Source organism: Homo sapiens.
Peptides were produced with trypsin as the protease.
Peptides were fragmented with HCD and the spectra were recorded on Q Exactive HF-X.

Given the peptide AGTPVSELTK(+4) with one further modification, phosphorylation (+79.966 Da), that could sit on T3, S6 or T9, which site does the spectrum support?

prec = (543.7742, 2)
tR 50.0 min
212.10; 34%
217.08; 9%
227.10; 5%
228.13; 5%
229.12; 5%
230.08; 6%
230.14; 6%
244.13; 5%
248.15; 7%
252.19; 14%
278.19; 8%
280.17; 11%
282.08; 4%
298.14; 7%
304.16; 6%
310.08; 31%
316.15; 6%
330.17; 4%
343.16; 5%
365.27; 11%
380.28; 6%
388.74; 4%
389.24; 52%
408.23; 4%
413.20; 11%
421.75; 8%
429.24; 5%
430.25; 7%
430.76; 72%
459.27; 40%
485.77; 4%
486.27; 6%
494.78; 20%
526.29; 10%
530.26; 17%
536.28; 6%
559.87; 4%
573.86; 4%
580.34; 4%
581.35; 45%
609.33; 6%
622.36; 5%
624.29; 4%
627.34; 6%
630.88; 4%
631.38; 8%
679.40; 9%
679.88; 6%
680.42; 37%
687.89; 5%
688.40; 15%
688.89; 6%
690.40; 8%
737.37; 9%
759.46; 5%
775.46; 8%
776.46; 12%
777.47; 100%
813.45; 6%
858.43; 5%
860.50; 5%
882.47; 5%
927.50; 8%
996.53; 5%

The modification sits at T3, so the peptide is AGT(ph)PVSELTK(+4). The site that agrees with y7²⁺ at 389.24, y5 at 581.35 and y7 at 777.47 is T3 and not S6. Looking at y7²⁺ at 389.24, y5 at 581.35 and y7 at 777.47, the match is with T3, not with T9.

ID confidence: 99%
Matched peaks: y2 at 252.19; y3 at 365.27; y5 at 581.35; y6 at 680.42; y7 at 777.47; y7²⁺ at 389.24; b3 at 310.08; y7-H2O at 759.46; y8-H3PO4 at 860.50; y8-H3PO4²⁺ at 430.76; y9-H3PO4²⁺ at 459.27; b3-H3PO4 at 212.10; b5-H3PO4 at 408.23; a3 at 282.08; int(SE) at 217.08; int(VSE-H2O) at 298.14; int(VSE) at 316.15; int(SEL) at 330.17; int(PVSE) at 413.20; int(VSEL) at 429.24; int(PVSEL) at 526.29; int(PVSELT) at 627.34